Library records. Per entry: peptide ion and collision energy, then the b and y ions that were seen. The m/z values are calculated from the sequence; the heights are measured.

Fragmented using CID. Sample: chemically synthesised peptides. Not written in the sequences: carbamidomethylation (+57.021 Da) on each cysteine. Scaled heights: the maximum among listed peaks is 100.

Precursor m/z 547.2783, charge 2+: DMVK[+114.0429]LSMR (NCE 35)
175.119 12 y(1)
247.075 34 b(2)
294.644 1 b(4)(2+)
306.159 17 y(2)
346.143 18 b(3)
351.186 2 b(5)(2+)
374.710 14 y(5)(2+)
393.191 56 y(3)
394.702 9 b(6)(2+)
424.245 100 y(6)(2+)
460.222 7 b(7)(2+)
489.765 40 y(7)(2+)
506.276 76 y(4)
588.281 22 b(4)
701.365 24 b(5)
748.413 87 y(5)
788.397 11 b(6)
847.482 36 y(6)
919.438 16 b(7)

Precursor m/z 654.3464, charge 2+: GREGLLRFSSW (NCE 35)
205.097 27 y(1)
214.130 18 b(2)
292.129 45 y(2)
343.172 36 b(3)
391.735 82 b(7)(2+)
400.194 9 b(4)
465.269 18 b(8)(2+)
508.785 27 b(9)(2+)
513.278 27 b(5)
526.230 9 y(4)
552.301 100 b(10)(2+)
625.836 18 y(10)(2+)
626.362 82 b(6)
682.331 45 y(5)
795.415 55 y(6)
908.499 27 y(7)
965.520 100 y(8)
1094.563 82 y(9)
1103.596 18 b(10)

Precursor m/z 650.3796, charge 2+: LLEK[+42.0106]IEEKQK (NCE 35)
227.175 19 b(2)
275.171 17 y(2)
356.218 10 b(3)
403.266 69 y(3)
472.774 31 y(7)(2+)
513.297 2 b(8)(2+)
526.324 55 b(4)
532.309 61 y(4)
537.295 100 y(8)(2+)
577.327 6 b(9)(2+)
593.838 87 y(9)(2+)
639.408 26 b(5)
661.352 63 y(5)
768.450 27 b(6)
774.436 98 y(6)
897.493 53 b(7)
944.541 69 y(7)
1025.588 18 b(8)
1073.584 80 y(8)
1153.646 49 b(9)
1186.668 3 y(9)

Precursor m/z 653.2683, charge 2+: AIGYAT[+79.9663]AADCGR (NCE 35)
232.140 3 y(2)
242.150 3 b(3)
392.171 13 y(3)
405.213 3 b(4)
415.647 3 y(7)(2+)
451.165 2 y(8)(2+)
476.250 4 b(5)
507.198 22 y(4)
532.697 8 y(9)(2+)
561.208 33 y(10)(2+)
578.235 100 y(5)
617.750 4 y(11)(2+)
728.302 2 b(7)
799.339 1 b(8)
830.286 9 y(7)
901.323 12 y(8)
914.366 3 b(9)
1074.396 2 b(10)
1121.408 7 y(10)
1131.418 1 b(11)

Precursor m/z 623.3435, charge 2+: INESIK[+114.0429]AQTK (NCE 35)
228.134 20 b(2)
248.160 14 y(2)
357.177 19 b(3)
376.219 14 y(3)
401.743 1 y(6)(2+)
444.209 12 b(4)
445.259 4 y(7)(2+)
447.256 78 y(4)
509.780 22 y(8)(2+)
550.291 3 b(9)(2+)
557.293 27 b(5)
566.801 86 y(9)(2+)
689.394 100 y(5)
799.431 34 b(6)
802.478 32 y(6)
870.468 14 b(7)
889.510 67 y(7)
998.527 15 b(8)
1018.553 49 y(8)
1099.574 12 b(9)
1132.596 2 y(9)

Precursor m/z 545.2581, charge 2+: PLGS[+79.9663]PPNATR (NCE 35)
175.119 2 y(1)
211.144 4 b(2)
268.166 1 b(3)
276.167 1 y(2)
347.204 1 y(3)
411.679 2 y(7)(2+)
435.164 6 b(4)
461.247 2 y(4)
496.732 100 y(9)(2+)
558.299 2 y(5)
655.352 52 y(6)
822.351 4 y(7)
879.372 8 y(8)
915.397 1 b(9)
992.456 1 y(9)

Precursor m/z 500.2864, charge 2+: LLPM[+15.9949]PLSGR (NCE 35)
175.119 1 y(1)
227.175 3 b(2)
387.202 100 y(7)(2+)
529.309 5 y(5)
773.397 10 y(7)

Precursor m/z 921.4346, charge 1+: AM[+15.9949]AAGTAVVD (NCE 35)
519.223 4 b(6)
561.288 5 y(6)
590.260 17 b(7)
632.325 5 y(7)
689.329 73 b(8)
703.362 11 y(8)
788.397 100 b(9)

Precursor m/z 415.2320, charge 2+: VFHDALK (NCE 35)
147.113 5 y(1)
247.144 21 b(2)
260.197 2 y(2)
285.637 1 b(5)(2+)
292.164 42 y(5)(2+)
331.234 20 y(3)
365.698 44 y(6)(2+)
384.203 12 b(3)
446.261 13 y(4)
499.230 13 b(4)
570.267 4 b(5)
583.320 100 y(5)
683.351 15 b(6)
730.388 13 y(6)

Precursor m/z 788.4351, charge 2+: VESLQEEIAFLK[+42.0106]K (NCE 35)
229.118 3 b(2)
316.150 5 b(3)
317.218 18 y(2)
429.234 3 b(4)
430.302 32 y(3)
557.293 9 b(5)
574.322 5 y(9)(2+)
577.371 100 y(4)
630.864 3 y(10)(2+)
648.408 66 y(5)
674.380 13 y(11)(2+)
686.336 9 b(6)
738.901 4 y(12)(2+)
761.492 28 y(6)
815.378 9 b(7)
890.535 33 y(7)
928.462 22 b(8)
999.499 45 b(9)
1019.577 57 y(8)
1146.568 22 b(10)
1147.636 49 y(9)
1259.652 16 b(11)
1260.720 13 y(10)
1347.752 30 y(11)
1429.757 24 b(12)